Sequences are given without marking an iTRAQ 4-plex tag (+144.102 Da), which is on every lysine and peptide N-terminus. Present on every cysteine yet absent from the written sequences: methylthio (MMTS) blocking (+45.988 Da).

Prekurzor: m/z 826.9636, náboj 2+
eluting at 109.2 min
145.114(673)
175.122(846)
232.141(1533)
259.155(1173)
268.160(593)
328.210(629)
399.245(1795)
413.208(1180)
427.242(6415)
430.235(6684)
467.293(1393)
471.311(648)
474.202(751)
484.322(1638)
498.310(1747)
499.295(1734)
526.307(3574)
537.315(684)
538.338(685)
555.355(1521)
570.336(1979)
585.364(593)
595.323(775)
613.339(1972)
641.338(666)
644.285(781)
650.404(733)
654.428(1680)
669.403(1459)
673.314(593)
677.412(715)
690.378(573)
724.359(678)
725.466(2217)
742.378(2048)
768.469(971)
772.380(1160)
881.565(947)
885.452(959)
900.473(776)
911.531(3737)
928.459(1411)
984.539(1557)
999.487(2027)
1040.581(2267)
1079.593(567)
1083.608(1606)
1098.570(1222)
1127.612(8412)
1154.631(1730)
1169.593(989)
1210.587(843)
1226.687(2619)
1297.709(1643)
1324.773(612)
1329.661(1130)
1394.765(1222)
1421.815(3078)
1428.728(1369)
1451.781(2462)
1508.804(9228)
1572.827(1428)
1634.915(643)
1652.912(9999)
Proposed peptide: GGPAVSEWAVAPVIR
Posterior probability: 99%
Molecular formula: C73[13C]3H121N20[15N]O20; Mass error: -2.5 ppm; Protein: Translation initiation factor IF-2 (infB, B7J4D4); Residues: 279-293; Species: Acidithiobacillus ferrooxidans; Precursor neutral mass: 1651.913 Da
Peak annotations: 175.122 -> y1, 259.155 -> b2, 328.210 -> a3, 399.245 -> a4, 427.242 -> b4, 467.293 -> y4-17, 484.322 -> y4, 498.310 -> a5, 526.307 -> b5, 538.338 -> y5-17, 555.355 -> y5, 595.323 -> b6-18, 613.339 -> b6, 654.428 -> y6, 724.359 -> b7-18, 725.466 -> y7, 742.378 -> b7, 911.531 -> y8, 928.459 -> b8, 999.487 -> b9, 1040.581 -> y9, 1098.570 -> b10, 1127.612 -> y10, 1169.593 -> b11, 1226.687 -> y11, 1297.709 -> y12, 1394.765 -> y13, 1451.781 -> y14, 1652.912 -> parent

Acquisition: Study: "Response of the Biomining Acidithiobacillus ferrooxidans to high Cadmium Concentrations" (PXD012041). The sample under study is from Acidithiobacillus ferrooxidans ATCC 53993. Conditions of this sample: strain: ATCC 53993; material: cells; itraq mix: control (114), adapted to 100 mM CdSO4 (115), 60 min shock in 75 mM CdSO4 (116). Digestion was done with trypsin. Mass spectrometer used: TripleTOF 5600.